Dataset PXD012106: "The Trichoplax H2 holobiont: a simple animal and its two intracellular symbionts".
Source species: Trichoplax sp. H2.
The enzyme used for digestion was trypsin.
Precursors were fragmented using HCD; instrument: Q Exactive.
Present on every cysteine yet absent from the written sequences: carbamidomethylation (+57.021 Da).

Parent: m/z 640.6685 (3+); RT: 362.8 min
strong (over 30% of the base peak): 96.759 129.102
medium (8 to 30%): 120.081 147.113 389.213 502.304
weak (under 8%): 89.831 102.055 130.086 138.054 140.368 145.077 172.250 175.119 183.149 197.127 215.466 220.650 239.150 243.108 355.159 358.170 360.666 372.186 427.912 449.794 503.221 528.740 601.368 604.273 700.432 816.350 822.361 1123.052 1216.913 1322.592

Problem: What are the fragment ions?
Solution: y1 +K = 147.113, y3 +NQ = 389.213, y4 +I = 502.304, y5 +V = 601.368, y6 +V = 700.432, b4 = 503.221, b5 +T = 604.273, b7 +PD = 816.350, y1-H2O = 129.102, y1-NH3 = 130.086, y3-NH3 = 372.186, b9-NH3++ = 528.740, imm E = 102.055, imm F = 120.081

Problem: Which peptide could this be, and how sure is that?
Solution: KVCDTPDKEFVVINQK
Certainty: 99%
Other possibilities: nothing close

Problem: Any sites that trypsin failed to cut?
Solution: It contains 2, located after K1 and K8.

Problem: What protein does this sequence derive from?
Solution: T-complex protein 1 subunit zeta (TRIADDRAFT_38421, B3SAN6, Trichoplax adhaerens), residues 280 to 295.